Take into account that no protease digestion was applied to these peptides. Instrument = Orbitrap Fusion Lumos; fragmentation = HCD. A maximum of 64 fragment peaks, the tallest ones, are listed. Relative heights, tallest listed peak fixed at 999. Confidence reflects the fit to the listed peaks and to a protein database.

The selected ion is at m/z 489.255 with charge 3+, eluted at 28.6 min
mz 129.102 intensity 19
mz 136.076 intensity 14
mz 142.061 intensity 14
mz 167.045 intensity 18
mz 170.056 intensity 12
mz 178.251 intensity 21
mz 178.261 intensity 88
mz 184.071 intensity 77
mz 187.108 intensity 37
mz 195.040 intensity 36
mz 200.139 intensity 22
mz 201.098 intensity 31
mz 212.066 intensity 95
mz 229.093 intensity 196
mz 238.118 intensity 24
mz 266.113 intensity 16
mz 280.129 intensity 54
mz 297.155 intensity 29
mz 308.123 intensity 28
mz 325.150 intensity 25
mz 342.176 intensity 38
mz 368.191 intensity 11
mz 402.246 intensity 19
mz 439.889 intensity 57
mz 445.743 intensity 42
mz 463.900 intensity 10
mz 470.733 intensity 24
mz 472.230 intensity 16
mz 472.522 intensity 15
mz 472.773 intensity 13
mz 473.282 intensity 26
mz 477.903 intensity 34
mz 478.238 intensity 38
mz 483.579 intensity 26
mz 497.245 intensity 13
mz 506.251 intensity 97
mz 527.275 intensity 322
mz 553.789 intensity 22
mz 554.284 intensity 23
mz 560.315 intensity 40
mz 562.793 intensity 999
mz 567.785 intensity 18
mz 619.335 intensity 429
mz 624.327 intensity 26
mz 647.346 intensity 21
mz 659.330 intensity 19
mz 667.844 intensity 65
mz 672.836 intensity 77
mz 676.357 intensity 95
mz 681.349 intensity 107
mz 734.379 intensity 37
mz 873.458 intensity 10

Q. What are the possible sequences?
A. NNIAYRSSSANRL 99%

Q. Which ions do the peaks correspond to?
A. y_10++ 562.793 | y_11++ 619.335 | y_9++ 527.275 | b_2 229.093 | y_12++ 676.357 | b_2-NH3 212.066 | y_8++ 445.743 | y_5 560.315 | b_3 342.176 | AYRS internal 478.238 | y_7 734.379 | a_2 201.098 | y_4 473.282 | parent-NH3+++ 483.579 | b_3-NH3 325.150 | y_10-NH3++ 554.284 | y_10-H2O++ 553.789 | y_6 647.346 | y_3 402.246 | imm Y 136.076 | b_9++ 497.245 | y_8-NH3 873.458

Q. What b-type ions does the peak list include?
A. b2, b3 and b9.